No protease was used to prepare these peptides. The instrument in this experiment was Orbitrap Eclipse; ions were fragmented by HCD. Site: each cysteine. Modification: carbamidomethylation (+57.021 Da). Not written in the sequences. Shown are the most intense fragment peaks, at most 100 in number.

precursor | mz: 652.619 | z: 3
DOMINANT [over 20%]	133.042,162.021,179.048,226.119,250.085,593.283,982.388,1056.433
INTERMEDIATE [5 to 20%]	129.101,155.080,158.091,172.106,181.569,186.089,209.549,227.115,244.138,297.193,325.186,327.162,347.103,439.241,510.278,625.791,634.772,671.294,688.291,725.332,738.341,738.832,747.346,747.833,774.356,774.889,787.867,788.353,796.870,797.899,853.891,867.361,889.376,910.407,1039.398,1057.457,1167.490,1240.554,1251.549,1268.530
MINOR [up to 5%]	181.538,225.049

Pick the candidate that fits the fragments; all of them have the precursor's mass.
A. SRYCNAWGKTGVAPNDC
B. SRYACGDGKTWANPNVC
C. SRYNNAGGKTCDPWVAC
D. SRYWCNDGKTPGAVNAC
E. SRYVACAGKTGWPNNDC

(D)

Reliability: 99%
Marked peaks: y1 at 179.048; b7 at 982.388; y2 at 250.085; int PGA at 226.119; immonium C(cam) at 133.042; b4 at 593.283; int PG at 155.080; b13-H2O^2+ at 738.341; b9 at 1167.490; b8 at 1039.398; b15^2+ at 853.891; b14^2+ at 796.870; b13^2+ at 747.346; b13-NH3^2+ at 738.832; b2-NH3 at 227.115; b10 at 1268.530; b6 at 867.361; int PGAV at 325.186; b14-NH3^2+ at 788.353; y3-NH3 at 347.103; int NA at 186.089; b14-H2O^2+ at 787.867; b10^2+ at 634.772; y7-NH3 at 671.294; b2 at 244.138; a10 at 1240.554; int NA-CO at 158.091